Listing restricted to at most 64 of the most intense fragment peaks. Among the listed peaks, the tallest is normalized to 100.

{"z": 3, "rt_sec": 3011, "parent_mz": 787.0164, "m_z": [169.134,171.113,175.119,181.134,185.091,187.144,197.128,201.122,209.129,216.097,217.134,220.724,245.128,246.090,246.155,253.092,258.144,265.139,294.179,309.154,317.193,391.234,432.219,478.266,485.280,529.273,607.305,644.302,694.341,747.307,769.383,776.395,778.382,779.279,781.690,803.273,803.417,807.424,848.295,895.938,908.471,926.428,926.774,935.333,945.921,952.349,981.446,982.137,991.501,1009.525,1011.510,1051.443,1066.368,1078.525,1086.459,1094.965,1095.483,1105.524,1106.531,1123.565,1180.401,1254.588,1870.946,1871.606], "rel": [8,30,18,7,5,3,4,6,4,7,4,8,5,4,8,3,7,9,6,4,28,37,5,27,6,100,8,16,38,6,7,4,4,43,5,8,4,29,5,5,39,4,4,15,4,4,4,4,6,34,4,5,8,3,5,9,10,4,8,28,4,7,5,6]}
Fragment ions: {"b2": 171.113, "y1": 175.119, "y2": 246.155, "b3": 258.144, "y5(2+)": 265.139, "y3": 317.193, "y4": 432.219, "y5": 529.273, "y6": 644.302, "y7": 747.307, "y17(2+)": 926.428, "y19(2+)": 1051.443, "y20-NH3(2+)": 1086.459, "y20(2+)": 1094.965}
Putative peptide: GISCM[+15.9949]NTTLSESPFKCDPDAAR (prob. 0.90)
PTMs: oxidation on M5 | Formula: C96H155N27O36S3 | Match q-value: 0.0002 | From protein: Inorganic pyrophosphatase (PPA1, Q15181) | Species: Homo sapiens | Precursor neutral mass: 2358.027 Da | Order not shown by the fragments: G1-I2, C4-M5, N6-K15

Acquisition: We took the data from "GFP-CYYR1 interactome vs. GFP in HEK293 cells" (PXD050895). The biological material was derived from Homo sapiens. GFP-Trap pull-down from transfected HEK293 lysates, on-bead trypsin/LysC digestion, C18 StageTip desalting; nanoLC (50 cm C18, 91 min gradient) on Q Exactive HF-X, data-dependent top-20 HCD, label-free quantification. The sample: strain: HEK293; material: cell lysate; extract: GFP-Trap affinity pull-down. The proteins had been digested by trypsin. Fragmentation: HCD; instrument: Q Exactive HF-X.